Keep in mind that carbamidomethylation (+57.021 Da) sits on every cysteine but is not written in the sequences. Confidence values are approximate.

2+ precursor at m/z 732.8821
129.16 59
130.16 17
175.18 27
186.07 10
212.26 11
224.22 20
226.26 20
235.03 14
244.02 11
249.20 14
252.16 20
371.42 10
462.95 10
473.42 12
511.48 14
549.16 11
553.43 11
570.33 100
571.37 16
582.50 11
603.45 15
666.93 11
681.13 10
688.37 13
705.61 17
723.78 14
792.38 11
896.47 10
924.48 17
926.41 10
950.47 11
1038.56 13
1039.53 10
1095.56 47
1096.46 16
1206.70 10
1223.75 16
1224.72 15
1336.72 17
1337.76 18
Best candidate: KLQGGGPQEPPNSR
Probability: 99%
Mass error: +1.1 ppm
Matched intensity: 52%
From protein: Kinesin light chain (Klc2, A0A8I5Y868)
Protein positions: 633-646
Neutral mass: 1463.750 Da
Order not shown by the fragments: P7-E9, P11-S13
Annotated peaks: 175.18: y1+, 224.22: b2-H2O+, 462.95: y8++, 473.42: y4+, 570.33: y5+, 571.37: y5+ 13C, 603.45: y12-H2O++, 723.78: precursor-H2O++, 924.48: y8+, 1038.56: y10+, 1039.53: y10+ 13C, 1095.56: y11+, 1096.46: y11+ 13C, 1206.70: y12-NH3+, 1223.75: y12+, 1224.72: y12+ 13C, 1336.72: y13+

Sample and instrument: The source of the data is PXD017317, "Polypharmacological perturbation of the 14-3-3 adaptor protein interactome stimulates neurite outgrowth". The sample comes from Rattus norvegicus. The protein sample was treated with trypsin for digestion. Instrument: Orbitrap Fusion. Fragment m/z values are accurate only to about 0.5.